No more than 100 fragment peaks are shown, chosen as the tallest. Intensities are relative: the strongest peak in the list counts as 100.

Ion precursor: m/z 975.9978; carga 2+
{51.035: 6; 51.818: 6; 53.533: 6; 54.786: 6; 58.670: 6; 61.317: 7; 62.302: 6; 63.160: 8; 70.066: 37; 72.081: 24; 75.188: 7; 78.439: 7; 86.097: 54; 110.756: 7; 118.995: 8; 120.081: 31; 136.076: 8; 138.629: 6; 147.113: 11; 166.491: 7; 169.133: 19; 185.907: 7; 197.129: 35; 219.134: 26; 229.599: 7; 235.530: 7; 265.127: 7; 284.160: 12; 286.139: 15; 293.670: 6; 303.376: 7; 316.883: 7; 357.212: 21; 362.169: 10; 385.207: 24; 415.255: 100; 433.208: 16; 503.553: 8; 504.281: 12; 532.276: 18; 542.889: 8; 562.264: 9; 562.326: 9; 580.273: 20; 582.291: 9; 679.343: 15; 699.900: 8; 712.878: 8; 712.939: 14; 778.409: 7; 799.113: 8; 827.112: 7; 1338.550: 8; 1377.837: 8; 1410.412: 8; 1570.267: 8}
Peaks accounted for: {"imm(P)": 70.066, "imm(V)": 72.081, "imm(L/I)": 86.097, "imm(F)": 120.081, "internal-PV-28": 169.133, "internal-PV": 197.129, "y2": 219.134, "internal-PVS": 284.160, "b3": 286.139, "a4": 357.212, "internal-DVF": 362.169, "b4": 385.207, "y4": 415.255, "a5": 504.281, "b5": 532.276, "y5": 562.326, "b6": 679.343}
Ranking: {"AVDVFFPAEALNDFPVSL": "high"}
PTMs: none | Chemical formula: C93H135N19O27 | Protein match: Clathrin heavy chain (CNAG_04904, J9VV68) | Neutral mass: 1949.981 Da

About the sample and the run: Species of origin: Cryptococcus neoformans VNI. Recorded for this sample: strain: clinical isolate 2807 (VNI); material: cytoplasmic protein extract of yeast cells; medium: minimal medium. Proteins were proteolysed with trypsin. Note that the instrument was Q Exactive HF.